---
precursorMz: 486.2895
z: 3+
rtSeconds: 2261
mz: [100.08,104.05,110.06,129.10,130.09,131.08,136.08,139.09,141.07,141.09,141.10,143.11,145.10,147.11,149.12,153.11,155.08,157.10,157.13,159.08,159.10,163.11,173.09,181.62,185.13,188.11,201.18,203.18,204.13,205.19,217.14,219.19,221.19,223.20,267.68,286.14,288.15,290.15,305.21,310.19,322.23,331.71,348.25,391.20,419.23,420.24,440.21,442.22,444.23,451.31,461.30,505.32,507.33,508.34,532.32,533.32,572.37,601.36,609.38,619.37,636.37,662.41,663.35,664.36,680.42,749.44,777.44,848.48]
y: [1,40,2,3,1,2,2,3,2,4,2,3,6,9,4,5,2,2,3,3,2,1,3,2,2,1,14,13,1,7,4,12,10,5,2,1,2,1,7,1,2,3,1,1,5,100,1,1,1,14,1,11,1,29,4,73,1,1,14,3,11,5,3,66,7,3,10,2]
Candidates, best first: {"[iTRAQ8plex]-DIMLATGK[iTRAQ8plex]": "confident"}
PTMs: an iTRAQ 8-plex tag on the N-terminus and an iTRAQ 8-plex tag on K8
Elemental formula: C50[13C]14H113N15[15N]2O18S
Theoretical neutral mass: 1455.8581 Da
Precursor mass error: -7.8 ppm
Matched intensity: 71%
Observed mass: 1455.847 Da
Labelled peaks:
Imm-M 104.05
int. TG-28 131.08
int. TG-18 141.07
int. AT-18 155.08
int. LA-28 157.13
int. TG 159.08
int. AT 173.09
int. LA 185.13
y4-18^2 331.71
b1 420.24
y1 451.31
a2 505.32
y2 508.34
b2 533.32
y3 609.38
a3 636.37
y4-18 662.41
b3 664.36
y4 680.42
a4 749.44
b4 777.44
b5 848.48

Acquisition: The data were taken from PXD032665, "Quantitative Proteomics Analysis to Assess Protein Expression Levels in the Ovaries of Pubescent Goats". In terms of species, the sample is from Capra hircus. Sample details: strain: Anhui white goat; material: ovary; itraq mix: prepubertal and pubertal ovaries. Protease for the digest: trypsin. Spectra were acquired on Q Exactive HF.